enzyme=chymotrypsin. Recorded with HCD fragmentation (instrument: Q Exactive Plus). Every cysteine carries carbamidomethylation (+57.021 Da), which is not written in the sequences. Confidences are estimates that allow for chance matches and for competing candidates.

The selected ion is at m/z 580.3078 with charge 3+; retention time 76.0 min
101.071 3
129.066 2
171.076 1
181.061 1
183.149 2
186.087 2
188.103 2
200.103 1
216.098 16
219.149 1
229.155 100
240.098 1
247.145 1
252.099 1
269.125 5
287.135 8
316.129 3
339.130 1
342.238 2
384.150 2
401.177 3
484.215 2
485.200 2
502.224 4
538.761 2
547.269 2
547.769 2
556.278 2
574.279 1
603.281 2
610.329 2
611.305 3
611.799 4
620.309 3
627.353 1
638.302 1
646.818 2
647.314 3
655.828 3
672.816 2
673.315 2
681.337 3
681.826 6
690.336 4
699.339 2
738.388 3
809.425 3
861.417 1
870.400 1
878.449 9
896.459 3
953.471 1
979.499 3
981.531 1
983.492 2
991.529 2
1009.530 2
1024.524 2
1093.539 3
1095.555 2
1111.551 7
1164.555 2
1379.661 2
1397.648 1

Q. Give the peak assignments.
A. 101.071: imm. Q, 186.087: internal NA, 188.103: a2, 200.103: internal QA, 216.098: b2, 229.155: y2, 269.125: b3-H2O, 287.135: b3, 342.238: y3, 384.150: b4-NH3, 401.177: b4, 484.215: b5-H2O, 485.200: b5-NH3, 502.224: b5, 547.269: b10-H2O++, 547.769: b10-NH3++, 556.278: b10++, 610.329: internal PDRLQ, 611.305: b11-H2O++, 611.799: b11-NH3++, 620.309: b11++, 646.818: b12-H2O++, 647.314: b12-NH3++, 655.828: b12++, 690.336: b13-H2O++, 699.339: b13++, 738.388: internal PDRLQQ, 870.400: b8, 983.492: b9, 1093.539: b10-H2O, 1111.551: b10, 1379.661: b13-H2O

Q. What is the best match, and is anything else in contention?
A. TNANTPDRLQQASLPL (0.99)

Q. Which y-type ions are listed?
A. y2 and y3.

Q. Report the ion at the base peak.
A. m/z 229.155 is labelled y2, which refers to the last 2 residues (PL), charge 1+.